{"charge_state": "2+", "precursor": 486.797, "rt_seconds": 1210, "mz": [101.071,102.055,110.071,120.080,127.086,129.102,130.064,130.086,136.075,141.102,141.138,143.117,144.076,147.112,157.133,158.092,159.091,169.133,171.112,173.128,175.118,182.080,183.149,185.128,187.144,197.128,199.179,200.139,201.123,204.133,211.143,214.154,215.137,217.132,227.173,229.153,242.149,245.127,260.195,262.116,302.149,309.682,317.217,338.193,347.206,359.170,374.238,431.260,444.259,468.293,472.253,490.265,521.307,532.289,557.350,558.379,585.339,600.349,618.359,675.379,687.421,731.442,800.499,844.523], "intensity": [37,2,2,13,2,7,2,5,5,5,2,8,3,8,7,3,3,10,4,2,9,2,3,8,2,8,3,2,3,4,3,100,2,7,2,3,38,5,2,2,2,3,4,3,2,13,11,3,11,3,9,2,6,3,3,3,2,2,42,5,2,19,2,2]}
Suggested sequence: [+57.0215]-ALIPFGGIK (fairly high)
Monoisotopic mass: 971.5804 Da; Bonds covered: 8 of 8; Order not shown by the fragments: none
Assigned peaks: 147.112 is y(1); 260.195 is y(2); 317.217 is y(3); 374.238 is y(4); 521.307 is y(5); 618.359 is y(6); 309.682 is y(6)(2+); 731.442 is y(7); 844.523 is y(8); 242.149 is b(2); 129.102 is y(1)-H2O; 130.086 is y(1)-NH3; 101.071 is a(1); 214.154 is a(2); 143.117 is int(GI-CO); 171.112 is int(GI); 183.149 is int(IP-CO); 199.179 is int(LI-CO); 211.143 is int(IP); 217.132 is int(PF-CO); 227.173 is int(LI); 245.127 is int(PF); 262.116 is int(FGG); 302.149 is int(PFG); 359.170 is int(PFGG); 472.253 is int(PFGGI); 120.080 is imm(F)

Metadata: The peptides result from digestion with trypsin. Instrument = Q Exactive HF; fragmentation = HCD.